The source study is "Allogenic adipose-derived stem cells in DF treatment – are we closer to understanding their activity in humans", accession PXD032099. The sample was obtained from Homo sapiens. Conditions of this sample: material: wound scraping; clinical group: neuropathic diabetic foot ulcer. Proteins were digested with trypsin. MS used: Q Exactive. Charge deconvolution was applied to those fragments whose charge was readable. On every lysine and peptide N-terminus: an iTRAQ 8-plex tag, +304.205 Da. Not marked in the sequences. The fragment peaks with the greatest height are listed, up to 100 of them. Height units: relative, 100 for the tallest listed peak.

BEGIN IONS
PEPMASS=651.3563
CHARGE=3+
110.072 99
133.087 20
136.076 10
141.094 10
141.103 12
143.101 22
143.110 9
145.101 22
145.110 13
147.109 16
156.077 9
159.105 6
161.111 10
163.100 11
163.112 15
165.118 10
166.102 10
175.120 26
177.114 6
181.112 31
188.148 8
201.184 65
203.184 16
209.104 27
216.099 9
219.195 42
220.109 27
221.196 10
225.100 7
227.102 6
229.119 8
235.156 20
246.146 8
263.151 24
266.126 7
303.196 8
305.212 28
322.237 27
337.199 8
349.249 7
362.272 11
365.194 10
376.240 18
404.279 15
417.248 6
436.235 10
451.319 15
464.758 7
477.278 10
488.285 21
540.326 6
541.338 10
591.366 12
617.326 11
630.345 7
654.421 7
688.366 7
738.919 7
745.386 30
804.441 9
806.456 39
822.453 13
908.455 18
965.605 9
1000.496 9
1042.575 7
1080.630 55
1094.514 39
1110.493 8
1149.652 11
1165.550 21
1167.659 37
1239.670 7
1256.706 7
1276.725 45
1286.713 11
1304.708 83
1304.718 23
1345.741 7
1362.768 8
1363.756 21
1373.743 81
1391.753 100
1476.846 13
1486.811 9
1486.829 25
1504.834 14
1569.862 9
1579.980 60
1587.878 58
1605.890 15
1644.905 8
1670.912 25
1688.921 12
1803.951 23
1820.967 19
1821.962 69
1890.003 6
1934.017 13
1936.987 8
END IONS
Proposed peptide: NNKDSHSLTTNI, 99%
Mods: only the fixed ones; Chemical formula: C68[13C]14H138N24[15N]2O28; Theoretical neutral mass: 1951.0584 Da; Bond coverage: 9 of 11; Protein's organism: Homo sapiens; Observed mass: 1951.047 Da; Specificity: one end was not made by the enzyme; Order not fixed by the main ion series: N1-K3
Interpreted peaks: 1391.75 b7 | 110.07 Imm-H | 1373.74 b7-H2O | 1587.88 b9-H2O | 1080.63 b4 | 1276.73 a6 | 1167.66 b5 | 305.21 intact tag | 1486.83 b8-H2O | 1304.72 b6 | 1803.95 b11-NH3 | 1363.76 a7 | 1820.97 b11 | 1605.89 b9 | 1504.83 b8 | 1476.85 a8 | 1688.92 b10-H2O | 1149.65 b5-H2O | 1286.71 b6-H2O | 965.61 b3 | 246.15 y2 | 229.12 y2-NH3 | 630.35 y6-H2O